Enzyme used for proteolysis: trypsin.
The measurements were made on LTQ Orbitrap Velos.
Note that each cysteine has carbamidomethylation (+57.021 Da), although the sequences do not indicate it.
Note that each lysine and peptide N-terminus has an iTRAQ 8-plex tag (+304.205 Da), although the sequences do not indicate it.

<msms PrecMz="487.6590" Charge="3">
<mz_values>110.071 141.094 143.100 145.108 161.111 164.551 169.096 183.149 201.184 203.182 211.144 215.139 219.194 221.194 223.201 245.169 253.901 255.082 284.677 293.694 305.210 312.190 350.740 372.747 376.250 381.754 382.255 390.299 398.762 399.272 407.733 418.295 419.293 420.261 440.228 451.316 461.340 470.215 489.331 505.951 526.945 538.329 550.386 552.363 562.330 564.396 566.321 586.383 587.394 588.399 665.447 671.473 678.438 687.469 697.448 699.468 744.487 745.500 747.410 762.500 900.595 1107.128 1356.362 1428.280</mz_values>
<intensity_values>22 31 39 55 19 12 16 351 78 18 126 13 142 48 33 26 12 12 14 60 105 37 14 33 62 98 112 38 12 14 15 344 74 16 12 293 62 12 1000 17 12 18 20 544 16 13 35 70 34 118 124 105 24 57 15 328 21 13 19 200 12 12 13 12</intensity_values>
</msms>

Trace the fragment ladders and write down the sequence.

Precursor record: m/z 487.6590 | charge 3+ | neutral mass 1459.955 Da.

Reading the y ions from the C-terminus, with water plus a proton (19.018) as the start:
y1 451.316: +432.298 = K(+304.21)
y2 552.363: +101.047 = T
y3 665.447: +113.084 = L/I
y4 762.500: +97.053 = P
Subtracting the last y ion from MH+: 698.46 = a stretch of undetermined residues

Stepping through the b ions from the N-terminus, beginning from a proton (1.007):
b1 418.295: +417.288 = L/I with the terminal +304.21
b2 489.331: +71.036 = A
b3 586.383: +97.052 = P
b4 699.468: +113.085 = L/I

Peptide: LAPLPITK | calculated mass: 1459.959 Da. Note that the steps do not separate L from I.

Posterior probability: 99%
Fragment annotation: int. AP = 169.10 | int. PL-CO = 183.15 | int. PL = 211.14 | int. IT = 215.14 | cleaved tag = 305.21 | int. PIT = 312.19 | y4-H2O(2+) = 372.75 | y4(2+) = 381.75 | a1 = 390.30 | b1 = 418.30 | y1 = 451.32 | a2 = 461.34 | b2 = 489.33 | y2 = 552.36 | b3 = 586.38 | y3 = 665.45 | a4 = 671.47 | b4 = 699.47 | y4-H2O = 744.49 | y4 = 762.50